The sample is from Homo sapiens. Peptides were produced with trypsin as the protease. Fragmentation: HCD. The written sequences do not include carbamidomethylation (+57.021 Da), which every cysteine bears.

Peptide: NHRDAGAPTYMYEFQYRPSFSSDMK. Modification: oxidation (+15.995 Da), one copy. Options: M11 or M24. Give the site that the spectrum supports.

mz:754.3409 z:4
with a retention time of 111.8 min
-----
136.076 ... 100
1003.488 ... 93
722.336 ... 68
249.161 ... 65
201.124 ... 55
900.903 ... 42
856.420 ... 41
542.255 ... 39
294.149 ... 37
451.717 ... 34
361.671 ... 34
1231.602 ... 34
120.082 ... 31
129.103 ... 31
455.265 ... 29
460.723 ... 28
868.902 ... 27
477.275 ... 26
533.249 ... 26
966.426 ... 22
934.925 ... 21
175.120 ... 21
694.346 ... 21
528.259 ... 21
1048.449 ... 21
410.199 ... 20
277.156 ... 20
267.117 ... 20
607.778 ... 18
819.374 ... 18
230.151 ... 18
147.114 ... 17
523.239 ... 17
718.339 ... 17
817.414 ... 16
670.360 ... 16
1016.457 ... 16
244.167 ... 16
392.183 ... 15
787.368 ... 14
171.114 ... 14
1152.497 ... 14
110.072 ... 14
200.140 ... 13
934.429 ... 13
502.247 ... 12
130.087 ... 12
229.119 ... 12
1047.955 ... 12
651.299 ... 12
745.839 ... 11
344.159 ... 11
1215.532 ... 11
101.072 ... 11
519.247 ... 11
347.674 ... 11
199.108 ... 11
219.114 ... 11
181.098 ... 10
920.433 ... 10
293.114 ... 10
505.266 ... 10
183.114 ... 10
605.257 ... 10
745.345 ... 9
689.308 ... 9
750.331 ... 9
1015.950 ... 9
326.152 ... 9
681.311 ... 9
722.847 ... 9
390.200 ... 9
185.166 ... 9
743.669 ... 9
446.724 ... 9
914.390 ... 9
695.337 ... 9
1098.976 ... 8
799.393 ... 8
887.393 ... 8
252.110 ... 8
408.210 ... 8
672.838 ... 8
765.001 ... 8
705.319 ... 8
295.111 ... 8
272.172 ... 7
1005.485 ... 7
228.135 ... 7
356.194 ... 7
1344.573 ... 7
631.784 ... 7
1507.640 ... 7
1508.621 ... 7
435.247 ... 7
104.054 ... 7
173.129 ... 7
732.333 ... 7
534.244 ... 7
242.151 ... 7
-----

Localization to M24 is in line with y2 at 294.149, b11²⁺ at 607.778 and y14²⁺ at 900.903; localization to M11 is not. M24 bears the modification, and the peptide is NHRDAGAPTYMYEFQYRPSFSSDM(+15.99)K.

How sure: very high, 98%
Marked peaks: [(136.076, "immonium Y"), (722.336, "b7"), (900.903, "y14²⁺"), (542.255, "b10²⁺"), (294.149, "y2"), (451.717, "b9-H2O²⁺"), (361.671, "b7²⁺"), (120.082, "immonium F"), (129.103, "y1-H2O"), (460.723, "b9²⁺"), (868.902, "y14-CH4SO²⁺"), (533.249, "b10-H2O²⁺"), (966.426, "y15²⁺"), (934.925, "y15-CH4SO²⁺ 13C"), (694.346, "a7"), (1048.449, "y16²⁺ 13C"), (410.199, "b8²⁺"), (267.117, "YM-CO internal"), (607.778, "b11²⁺"), (230.151, "y2-CH4SO"), (147.114, "y1"), (523.239, "b4"), (1016.457, "y16-CH4SO²⁺ 13C"), (171.114, "PT-CO internal"), (110.072, "immonium H"), (934.429, "y15-CH4SO²⁺"), (130.087, "y1-NH3"), (1047.955, "y16²⁺"), (651.299, "b6"), (745.839, "y12-H2O²⁺"), (101.072, "immonium Q"), (519.247, "y5-CH4SO"), (199.108, "PT internal"), (181.098, "PT-H2O internal"), (920.433, "b9"), (293.114, "YE internal"), (689.308, "b12²⁺"), (1015.950, "y16-CH4SO²⁺"), (326.152, "b6²⁺"), (681.311, "y11²⁺"), (390.200, "b3-H2O"), (914.390, "y8"), (252.110, "b2"), (408.210, "b3"), (765.001, "y18³⁺"), (295.111, "YM internal"), (104.054, "immonium M")]